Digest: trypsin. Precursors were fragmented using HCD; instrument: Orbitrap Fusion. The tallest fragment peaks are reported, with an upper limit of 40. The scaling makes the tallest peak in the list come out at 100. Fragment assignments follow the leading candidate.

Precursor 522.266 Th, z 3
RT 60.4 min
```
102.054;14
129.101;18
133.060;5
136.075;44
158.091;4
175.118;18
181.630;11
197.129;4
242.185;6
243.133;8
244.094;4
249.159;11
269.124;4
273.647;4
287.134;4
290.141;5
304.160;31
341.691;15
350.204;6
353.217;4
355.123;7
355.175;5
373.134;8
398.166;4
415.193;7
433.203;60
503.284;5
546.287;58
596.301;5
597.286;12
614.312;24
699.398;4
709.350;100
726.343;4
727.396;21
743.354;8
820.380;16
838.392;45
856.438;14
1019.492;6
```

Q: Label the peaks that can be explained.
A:
| m/z | ion |
|---|---|
| 175.12 | y1+ +R |
| 304.16 | y2+ +E |
| 433.20 | y3+ +E |
| 546.29 | y4+ +L |
| 273.65 | y4++ |
| 709.35 | y5+ +Y |
| 355.18 | y5++ |
| 838.39 | y6+ +E |
| 242.19 | b2+ +LK |
| 614.31 | b5+ +EDQ |
| 727.40 | b6+ +L |
| 856.44 | b7+ +E |
| 1019.49 | b8+ +Y |
| 158.09 | y1-NH3+ |
| 287.13 | y2-NH3+ |
| 415.19 | y3-H2O+ |
| 820.38 | y6-H2O+ |
| 353.22 | b3-H2O+ |
| 596.30 | b5-H2O+ |
| 597.29 | b5-NH3+ |
| 699.40 | a6+ |
| 243.13 | internal-LE |
| 244.09 | internal-DQ |
| 355.12 | internal-EDQ-H2O |
| 373.13 | internal-EDQ |
| 102.05 | immonium E |
| 136.08 | immonium Y |

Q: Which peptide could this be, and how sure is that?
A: LKEDQLEYLEER (confident, 99%)